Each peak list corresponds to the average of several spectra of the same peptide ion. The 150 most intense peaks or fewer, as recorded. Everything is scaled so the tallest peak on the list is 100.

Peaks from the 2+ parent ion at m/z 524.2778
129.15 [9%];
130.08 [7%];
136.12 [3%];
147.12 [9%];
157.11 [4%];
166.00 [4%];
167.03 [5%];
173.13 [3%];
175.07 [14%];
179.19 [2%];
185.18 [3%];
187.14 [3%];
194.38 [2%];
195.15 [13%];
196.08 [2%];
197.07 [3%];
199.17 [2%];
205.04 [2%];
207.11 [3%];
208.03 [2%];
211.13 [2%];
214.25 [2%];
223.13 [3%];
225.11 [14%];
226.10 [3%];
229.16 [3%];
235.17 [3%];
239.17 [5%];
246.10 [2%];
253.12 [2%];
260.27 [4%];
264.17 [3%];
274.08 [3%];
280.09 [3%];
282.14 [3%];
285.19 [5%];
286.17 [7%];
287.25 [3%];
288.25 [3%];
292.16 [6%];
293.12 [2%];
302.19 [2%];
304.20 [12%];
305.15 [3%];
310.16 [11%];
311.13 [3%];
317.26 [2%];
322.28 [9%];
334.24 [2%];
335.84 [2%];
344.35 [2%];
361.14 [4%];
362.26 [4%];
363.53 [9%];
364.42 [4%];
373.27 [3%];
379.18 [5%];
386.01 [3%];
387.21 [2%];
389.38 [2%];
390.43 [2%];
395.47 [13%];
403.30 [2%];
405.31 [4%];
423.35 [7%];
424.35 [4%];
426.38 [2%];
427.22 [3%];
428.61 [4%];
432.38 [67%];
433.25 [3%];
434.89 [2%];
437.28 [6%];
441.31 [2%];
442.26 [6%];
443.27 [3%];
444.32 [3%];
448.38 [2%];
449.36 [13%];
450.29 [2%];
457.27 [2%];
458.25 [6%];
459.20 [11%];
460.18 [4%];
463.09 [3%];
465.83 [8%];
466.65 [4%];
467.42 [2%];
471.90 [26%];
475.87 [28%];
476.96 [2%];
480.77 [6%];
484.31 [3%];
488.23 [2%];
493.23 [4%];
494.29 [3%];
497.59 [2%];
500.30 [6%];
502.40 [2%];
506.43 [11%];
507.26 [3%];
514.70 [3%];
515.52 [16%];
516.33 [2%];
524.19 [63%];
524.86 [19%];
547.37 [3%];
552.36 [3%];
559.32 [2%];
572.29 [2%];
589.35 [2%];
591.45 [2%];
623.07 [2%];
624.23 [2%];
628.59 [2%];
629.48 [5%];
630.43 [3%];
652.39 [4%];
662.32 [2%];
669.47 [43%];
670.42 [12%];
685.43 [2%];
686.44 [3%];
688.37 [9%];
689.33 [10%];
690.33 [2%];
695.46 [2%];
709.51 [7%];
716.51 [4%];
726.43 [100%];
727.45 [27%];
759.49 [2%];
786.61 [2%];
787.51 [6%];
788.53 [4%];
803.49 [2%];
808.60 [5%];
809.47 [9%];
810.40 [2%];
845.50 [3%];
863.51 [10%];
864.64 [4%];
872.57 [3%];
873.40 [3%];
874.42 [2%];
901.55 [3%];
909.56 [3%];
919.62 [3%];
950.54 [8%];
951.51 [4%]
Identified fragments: 175.07 [y1] | 459.20 [y3] | 669.47 [y5] | 726.43 [y6] | 863.51 [y7] | 432.38 [y7^2] | 950.54 [y8] | 475.87 [y8^2] | 185.18 [b2] | 379.18 [b4] | 589.35 [b6] | 873.40 [b8] | 441.31 [y3-H2O] | 442.26 [y3-NH3] | 458.25 [b5-H2O] | 304.20 [b3-H2O or y2-H2O] | 322.28 [y2 or b3] | 515.52 [precursor-H2O^2] | 460.18 [y3 M+1] | 670.42 [y5 M+1] | 727.45 [y6 M+1] | 864.64 [y7 M+1] | 951.51 [y8 M+1]
Proposed peptides:
1) PSHGPIHFR - very strong
Mods: none
Backbone bonds with an ion: 6 of 8
Order not fixed by the main ion series: P5-I6, H7-F8

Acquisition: The specimen is from Zea mays. Ion dissociation was performed by HCD. MS2 resolution: low (0.5 m/z tolerance).